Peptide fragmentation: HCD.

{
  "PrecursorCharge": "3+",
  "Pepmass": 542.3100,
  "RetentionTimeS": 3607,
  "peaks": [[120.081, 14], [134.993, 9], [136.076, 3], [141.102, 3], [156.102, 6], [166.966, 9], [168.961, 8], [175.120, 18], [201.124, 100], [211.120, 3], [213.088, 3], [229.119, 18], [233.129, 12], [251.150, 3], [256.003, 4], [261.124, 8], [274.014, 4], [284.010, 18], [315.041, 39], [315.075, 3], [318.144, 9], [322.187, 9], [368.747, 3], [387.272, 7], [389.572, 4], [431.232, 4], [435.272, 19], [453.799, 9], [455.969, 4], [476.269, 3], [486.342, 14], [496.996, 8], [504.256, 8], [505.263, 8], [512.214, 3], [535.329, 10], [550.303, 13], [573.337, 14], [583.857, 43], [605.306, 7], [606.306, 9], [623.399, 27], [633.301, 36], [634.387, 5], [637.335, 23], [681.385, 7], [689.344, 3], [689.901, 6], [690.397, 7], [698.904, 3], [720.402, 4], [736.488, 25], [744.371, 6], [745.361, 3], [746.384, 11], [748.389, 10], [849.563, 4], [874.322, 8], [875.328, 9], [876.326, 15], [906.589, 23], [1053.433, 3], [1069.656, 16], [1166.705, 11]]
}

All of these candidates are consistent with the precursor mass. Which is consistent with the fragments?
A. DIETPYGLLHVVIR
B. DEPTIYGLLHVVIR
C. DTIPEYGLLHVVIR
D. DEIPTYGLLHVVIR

A, sequence DIETPYGLLHVVIR.

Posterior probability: 99%
What each peak is: 136.076 (imm Y), 175.120 (y1+), 201.124 (a2+), 229.119 (b2+), 233.129 (internal-PY-CO), 251.150 (internal-LH), 261.124 (internal-PY), 318.144 (internal-PYG), 368.747 (y6++), 387.272 (y3+), 431.232 (internal-PYGL), 453.799 (y8++), 486.342 (y4+), 535.329 (y9++), 583.857 (y10++), 623.399 (y5+), 634.387 (y11++), 689.901 (y12-H2O++), 690.397 (y12-NH3++), 698.904 (y12++), 736.488 (y6+), 849.563 (y7+), 906.589 (y8+), 1069.656 (y9+), 1166.705 (y10+)